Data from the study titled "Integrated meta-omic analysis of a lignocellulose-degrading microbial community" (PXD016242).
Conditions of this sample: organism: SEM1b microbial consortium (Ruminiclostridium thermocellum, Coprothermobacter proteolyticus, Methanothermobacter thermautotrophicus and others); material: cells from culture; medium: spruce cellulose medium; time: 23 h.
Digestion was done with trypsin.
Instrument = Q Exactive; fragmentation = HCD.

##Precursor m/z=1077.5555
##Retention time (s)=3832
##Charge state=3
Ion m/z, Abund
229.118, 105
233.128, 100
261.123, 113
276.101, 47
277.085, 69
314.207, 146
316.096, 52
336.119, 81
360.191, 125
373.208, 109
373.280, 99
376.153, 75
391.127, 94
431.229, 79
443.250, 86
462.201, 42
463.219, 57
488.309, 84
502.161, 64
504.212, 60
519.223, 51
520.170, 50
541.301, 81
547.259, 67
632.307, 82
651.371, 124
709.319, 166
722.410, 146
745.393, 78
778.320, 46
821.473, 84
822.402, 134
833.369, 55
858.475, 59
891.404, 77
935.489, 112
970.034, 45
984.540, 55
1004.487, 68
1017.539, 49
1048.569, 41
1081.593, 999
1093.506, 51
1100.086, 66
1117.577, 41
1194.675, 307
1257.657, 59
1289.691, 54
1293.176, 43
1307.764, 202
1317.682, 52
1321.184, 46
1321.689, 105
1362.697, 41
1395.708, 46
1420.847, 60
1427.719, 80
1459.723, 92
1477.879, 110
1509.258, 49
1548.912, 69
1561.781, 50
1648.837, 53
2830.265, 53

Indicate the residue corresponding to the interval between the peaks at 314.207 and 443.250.
A gap of 129.043 fits glutamate (E), residue mass 129.043.

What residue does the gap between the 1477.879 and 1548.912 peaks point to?
The residue mass of alanine (A) is 71.037, which matches the gap of 71.033.

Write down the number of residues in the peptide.
It has 29 residues.

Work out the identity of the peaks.
373.280 -> y3; 488.309 -> y4; 651.371 -> y5; 722.410 -> y6; 821.473 -> y7; 984.540 -> y8; 1081.593 -> y9; 541.301 -> y9^2; 1194.675 -> y10; 1307.764 -> y11; 1420.847 -> y12; 1477.879 -> y13; 1548.912 -> y14; 970.034 -> y17^2; 1321.184 -> y24^2; 314.207 -> b3; 443.250 -> b4; 833.369 -> b8; 229.118 -> VE internal; 233.128 -> PY-CO internal; 261.123 -> PY internal; 276.101 -> M[Oxidation]GA internal; 277.085 -> EM[Oxidation] internal; 360.191 -> PYV internal; 376.153 -> VEM[Oxidation] internal; 391.127 -> M[Oxidation]GAD internal; 431.229 -> PYVA internal; 462.201 -> KDM[Oxidation]A internal; 463.219 -> AYDL internal; 709.319 -> PYVAYD internal; 1321.689 -> y24^2 13C

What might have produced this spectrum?
1. TLVEM[Oxidation]GADSIC[Carbamidomethyl]VKDM[Oxidation]AGLLLPYVAYDLIK (0.99)

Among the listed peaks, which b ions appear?
b3, b4 and b8.

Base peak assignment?
The ion y9 gives the peak at m/z 1081.593; it corresponds to the last 9 residues (PYVAYDLIK), charge 1+.

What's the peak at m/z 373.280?
The peak at m/z 373.280 is y3: the last 3 residues (LIK), charge 1+.

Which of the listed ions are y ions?
y3, y4, y5, y6, y7, y8, y9, y10, y11, y12, y13, y14, y17 and y24.